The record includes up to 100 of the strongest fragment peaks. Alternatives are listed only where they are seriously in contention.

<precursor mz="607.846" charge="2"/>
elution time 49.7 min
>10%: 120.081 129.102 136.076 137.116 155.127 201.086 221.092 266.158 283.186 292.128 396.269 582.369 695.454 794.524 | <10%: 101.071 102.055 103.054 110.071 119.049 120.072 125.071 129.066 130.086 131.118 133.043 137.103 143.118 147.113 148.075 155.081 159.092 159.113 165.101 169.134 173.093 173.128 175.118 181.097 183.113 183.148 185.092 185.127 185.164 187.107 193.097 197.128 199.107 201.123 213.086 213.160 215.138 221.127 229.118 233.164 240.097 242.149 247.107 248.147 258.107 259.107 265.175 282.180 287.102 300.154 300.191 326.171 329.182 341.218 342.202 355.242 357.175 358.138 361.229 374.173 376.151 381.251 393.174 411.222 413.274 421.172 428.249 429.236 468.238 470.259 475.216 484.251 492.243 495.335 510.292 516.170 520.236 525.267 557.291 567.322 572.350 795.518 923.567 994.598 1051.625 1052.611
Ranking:
* YGAEVISVLQK[Label:13C(6)15N(2)] (very high, 99%)
PTMs: a heavy SILAC label on K11
Chemical formula: C49[13C]6H91N11[15N]2O17
Calculated mass: 1213.6798 Da
Bond coverage: 10 of 10
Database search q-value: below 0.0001
Protein: RecQ-like DNA helicase BLM (BLM, P54132)
Precursor neutral mass: 1213.677 Da
Order not fixed by the main ion series: none
Peak labels: imm. Q (101.071); imm. E (102.055); internal-GA (129.066); imm. Y (136.076); y1-H2O+ (137.116); y1+ (155.127); internal-SV-CO (159.113); internal-AE-CO (173.093); internal-IS-CO (173.128); internal-IS-H2O (183.113); internal-VI-CO (185.164); internal-SV (187.107); a2+ (193.097); internal-AE (201.086); internal-IS (201.123); internal-VI (213.160); b2+ (221.092); internal-EV (229.118); internal-GAE-H2O (240.097); internal-LQ (242.149); internal-GAE (258.107); y2-H2O+ (265.175); y2-NH3+ (266.158); internal-VIS-H2O (282.180); y2+ (283.186); b3+ (292.128); internal-AEV (300.154); internal-VIS (300.191); internal-VLQ (341.218); internal-EVI (342.202); internal-GAEV (357.175); a4+ (393.174); y3+ (396.269); internal-ISVL (413.274); b4+ (421.172); internal-SVLQ (428.249); internal-EVIS (429.236); a5+ (492.243); y4+ (495.335); b5+ (520.236); y5+ (582.369); y6+ (695.454); y7+ (794.524); y8+ (923.567); y9+ (994.598); y10+ (1051.625)

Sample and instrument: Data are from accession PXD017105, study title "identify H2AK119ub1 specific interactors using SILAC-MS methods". The analysed material came from Homo sapiens. Sample conditions: strain: HEK293T; material: nuclear extract pull-down; extract: mononucleosome pull-down, in-gel digest; bait: H2AK119ub1 mononucleosome and unmodified H2A mononucleosome mixed. The digest was prepared with trypsin. Fragmentation was carried out by HCD, with Q Exactive as the instrument.